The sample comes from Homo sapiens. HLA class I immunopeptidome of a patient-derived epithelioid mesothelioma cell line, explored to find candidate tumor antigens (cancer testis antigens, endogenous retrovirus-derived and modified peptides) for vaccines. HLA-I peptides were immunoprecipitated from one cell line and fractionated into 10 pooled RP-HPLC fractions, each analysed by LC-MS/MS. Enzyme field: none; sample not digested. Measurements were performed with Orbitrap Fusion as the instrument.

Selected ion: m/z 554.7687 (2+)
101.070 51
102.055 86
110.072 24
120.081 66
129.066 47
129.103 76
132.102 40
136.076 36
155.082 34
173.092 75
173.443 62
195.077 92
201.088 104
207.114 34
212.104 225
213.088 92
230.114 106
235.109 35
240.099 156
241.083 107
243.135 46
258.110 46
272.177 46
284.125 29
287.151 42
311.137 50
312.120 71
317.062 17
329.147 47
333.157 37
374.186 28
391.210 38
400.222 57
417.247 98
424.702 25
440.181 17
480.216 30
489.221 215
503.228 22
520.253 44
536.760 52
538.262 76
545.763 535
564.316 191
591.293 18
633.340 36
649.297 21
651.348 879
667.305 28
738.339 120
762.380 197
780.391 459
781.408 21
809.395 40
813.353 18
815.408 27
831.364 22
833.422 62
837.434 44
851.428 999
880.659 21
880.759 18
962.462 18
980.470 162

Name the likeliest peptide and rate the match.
{"QEAESFREL": 0.99}

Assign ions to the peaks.
132.10 = y1, 417.25 = y3, 564.32 = y4, 651.35 = y5, 780.39 = y6, 851.43 = y7, 980.47 = y8, 258.11 = b2, 329.15 = b3, 424.70 = b7(2+), 489.22 = b8(2+), 243.14 = y2-H2O, 400.22 = y3-NH3, 633.34 = y5-H2O, 762.38 = y6-H2O, 833.42 = y7-H2O, 962.46 = y8-H2O, 240.10 = b2-H2O, 241.08 = b2-NH3, 311.14 = b3-H2O, 312.12 = b3-NH3, 440.18 = b4-H2O, 831.36 = b7-NH3, 480.22 = b8-H2O(2+), 101.07 = a1, 230.11 = a2, 545.76 = precursor-H2O(2+), 173.09 = internal EA-CO, 201.09 = internal EA, 207.11 = internal SF-CO, 235.11 = internal SF, 391.21 = internal SFR, 520.25 = internal ESFR, 102.06 = imm E, 120.08 = imm F

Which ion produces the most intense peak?
m/z 851.428 represents y7, namely the last 7 residues (AESFREL), charge 1+.

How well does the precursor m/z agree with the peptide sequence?
Error +2.9 ppm vs. calculated m/z 554.7671.

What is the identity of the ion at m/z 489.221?
Peak at m/z 489.221, assigned b8(2+): the first 8 residues (QEAESFRE), charge 2+.